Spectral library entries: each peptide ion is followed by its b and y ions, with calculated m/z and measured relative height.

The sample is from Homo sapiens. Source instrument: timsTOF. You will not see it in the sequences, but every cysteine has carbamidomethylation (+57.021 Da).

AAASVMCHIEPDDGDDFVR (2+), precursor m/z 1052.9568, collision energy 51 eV
301.151	852	b_4
421.256	505	y_3
536.283	358	y_4
691.290	242	b_7
708.331	831	y_6
828.349	999	b_8
1035.438	683	y_9
1070.476	463	b_10
1277.564	242	y_11

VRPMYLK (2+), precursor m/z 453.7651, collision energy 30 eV
256.177	303	b_2
260.197	999	y_2
423.260	585	y_3
484.270	969	b_4
554.301	787	y_4
647.333	838	b_5
651.353	777	y_5
760.417	787	b_6

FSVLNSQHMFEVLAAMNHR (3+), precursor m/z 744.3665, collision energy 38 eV
312.178	277	y_2
314.653	342	y_5 2+
334.176	364	b_3
406.713	273	y_7 2+
426.221	160	y_3
456.248	163	y_8 2+
457.230	270	b_8 2+
522.750	364	b_9 2+
557.261	241	y_4
561.303	277	b_5
594.303	280	y_10 2+
628.298	635	y_5
659.823	36	y_11 2+
660.806	228	b_11 2+
699.336	999	y_6
710.340	169	b_12 2+
728.353	250	y_12 2+
766.882	299	b_13 2+
812.420	475	y_7
835.898	160	y_14 2+
892.920	260	y_15 2+
903.439	124	b_16 2+
911.488	534	y_8
913.453	189	b_8
949.462	192	y_16 2+
998.996	332	y_17 2+
1040.531	211	y_9
1042.512	283	y_18 2+
1187.599	166	y_10
1191.562	133	b_10
1320.604	29	b_11
1419.673	189	b_12
1455.698	169	y_12

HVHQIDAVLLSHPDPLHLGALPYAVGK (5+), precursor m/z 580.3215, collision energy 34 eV
303.203	385	y_3
365.685	548	b_6 2+
401.204	751	b_7 2+
502.252	157	b_4
507.280	529	b_9 2+
537.303	366	y_5
563.822	614	b_10 2+
615.336	320	b_5
634.356	450	y_6
668.393	477	y_13 2+
724.394	268	b_13 2+
730.363	450	b_6
781.907	999	b_14 2+
801.400	274	b_7
830.434	320	b_15 2+
875.499	353	y_9
886.976	281	b_16 2+
900.469	59	b_8
1013.553	424	b_9
1076.077	307	b_20 2+
1125.641	457	y_11